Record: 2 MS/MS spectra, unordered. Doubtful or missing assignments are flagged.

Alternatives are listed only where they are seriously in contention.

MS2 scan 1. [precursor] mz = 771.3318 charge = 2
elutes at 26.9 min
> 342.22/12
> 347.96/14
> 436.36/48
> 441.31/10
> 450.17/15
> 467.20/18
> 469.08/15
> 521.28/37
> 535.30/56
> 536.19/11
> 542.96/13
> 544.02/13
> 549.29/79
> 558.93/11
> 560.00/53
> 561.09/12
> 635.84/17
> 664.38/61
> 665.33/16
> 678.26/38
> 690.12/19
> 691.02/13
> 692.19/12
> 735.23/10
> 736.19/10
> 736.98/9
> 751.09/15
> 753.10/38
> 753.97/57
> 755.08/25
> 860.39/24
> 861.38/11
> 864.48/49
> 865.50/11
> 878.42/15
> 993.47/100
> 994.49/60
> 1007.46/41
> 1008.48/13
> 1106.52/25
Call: GPSGC(triox)VESLEVTC(cam)R (very low, 35%)
Fragment assignments:
436.36 → y(3)
450.17 → b(5)
521.28 → a(6)
535.30 → y(4)
536.19 → y(4) 13C
549.29 → b(6)
664.38 → y(5)
665.33 → y(5) 13C
678.26 → b(7)
860.39 → b(9)-H2O
861.38 → b(9)-H2O 13C
864.48 → y(7)
865.50 → y(7) 13C
878.42 → b(9)
993.47 → y(8)
994.49 → y(8) 13C
1007.46 → b(10)
1008.48 → b(10) 13C
1106.52 → b(11)

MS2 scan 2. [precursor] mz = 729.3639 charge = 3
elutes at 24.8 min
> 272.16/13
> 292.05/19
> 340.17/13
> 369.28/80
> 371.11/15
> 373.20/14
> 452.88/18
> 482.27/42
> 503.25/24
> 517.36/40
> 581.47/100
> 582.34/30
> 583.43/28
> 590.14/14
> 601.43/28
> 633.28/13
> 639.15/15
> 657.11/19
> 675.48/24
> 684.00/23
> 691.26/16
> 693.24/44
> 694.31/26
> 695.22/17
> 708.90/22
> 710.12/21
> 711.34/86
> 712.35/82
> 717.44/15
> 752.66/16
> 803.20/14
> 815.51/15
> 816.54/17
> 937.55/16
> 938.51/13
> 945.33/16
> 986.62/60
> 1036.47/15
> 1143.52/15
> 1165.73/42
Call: TIGVM(ox)TM(diox)VHGDNMGLVLPPR (very low, 20%); TIGVM(ox)TMVHGDNM(diox)GLVLPPR (very low, 10%); TIGVMTM(ox)VHGDNM(diox)GLVLPPR (very low, 5%)
The fragments leave the site open.
Fragment assignments (first sequence):
272.16 → y(2) or b(3)
369.28 → y(3)
371.11 → b(4)
482.27 → y(4)
581.47 → y(5)
582.34 → y(5) 13C
601.43 → b(6)-H2O
639.15 → y(17)(3+)
803.20 → b(15)(2+)
986.62 → y(18)(2+)

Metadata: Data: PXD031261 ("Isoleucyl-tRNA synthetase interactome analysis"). organism=Homo sapiens. Recorded for this sample: strain: HEK293T; material: cells; extract: anti-Flag affinity purification eluate, in-gel tryptic digest. Protease for the digest: trypsin. Acquisition details: instrument Orbitrap Fusion Lumos, fragmentation CID. MS2 resolution: low (0.5 m/z tolerance).